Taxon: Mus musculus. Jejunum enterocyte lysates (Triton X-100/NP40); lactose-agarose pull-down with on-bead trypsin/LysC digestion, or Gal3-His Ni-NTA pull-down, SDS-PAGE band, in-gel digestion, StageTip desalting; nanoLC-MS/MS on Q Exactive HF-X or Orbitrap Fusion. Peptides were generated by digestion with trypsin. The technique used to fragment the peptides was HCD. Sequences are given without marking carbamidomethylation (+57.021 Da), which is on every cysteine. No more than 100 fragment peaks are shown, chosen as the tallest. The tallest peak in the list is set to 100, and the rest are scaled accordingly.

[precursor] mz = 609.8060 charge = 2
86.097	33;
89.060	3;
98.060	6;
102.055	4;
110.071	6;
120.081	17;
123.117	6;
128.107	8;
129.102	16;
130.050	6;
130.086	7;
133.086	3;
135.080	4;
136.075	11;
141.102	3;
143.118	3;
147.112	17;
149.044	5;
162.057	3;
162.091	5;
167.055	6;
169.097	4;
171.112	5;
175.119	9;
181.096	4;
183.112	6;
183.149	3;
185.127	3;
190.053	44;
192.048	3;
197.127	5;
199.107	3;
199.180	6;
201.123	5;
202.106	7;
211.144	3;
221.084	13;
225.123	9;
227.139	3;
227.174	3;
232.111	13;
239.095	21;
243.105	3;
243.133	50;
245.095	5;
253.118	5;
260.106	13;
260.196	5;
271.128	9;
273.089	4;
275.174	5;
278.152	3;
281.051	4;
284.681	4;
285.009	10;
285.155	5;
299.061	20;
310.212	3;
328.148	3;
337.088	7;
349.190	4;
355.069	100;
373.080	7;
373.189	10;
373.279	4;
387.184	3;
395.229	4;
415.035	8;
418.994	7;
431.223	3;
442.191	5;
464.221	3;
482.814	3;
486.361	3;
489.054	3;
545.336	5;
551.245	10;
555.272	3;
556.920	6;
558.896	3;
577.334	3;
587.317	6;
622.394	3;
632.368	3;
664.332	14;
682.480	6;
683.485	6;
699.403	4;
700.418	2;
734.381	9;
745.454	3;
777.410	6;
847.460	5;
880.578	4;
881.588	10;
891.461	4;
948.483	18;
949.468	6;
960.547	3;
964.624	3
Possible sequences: {"[Acetyl]-DIGNIISDAMK": "likely, 80%"}
Neutral mass: 1217.597 Da
Assignments: 86.097 Imm-L/I, 129.102 y1-H2O, 130.050 a1, 130.086 y1-NH3, 147.112 y1, 243.133 a2, 253.118 b2-H2O, 271.128 b2, 278.152 y2, 285.155 int IGN, 328.148 b3, 349.190 y3, 387.184 int ISDA, 442.191 b4, 464.221 y4, 551.245 y5, 555.272 b5, 664.332 y6, 777.410 y7, 891.461 y8, 948.483 y9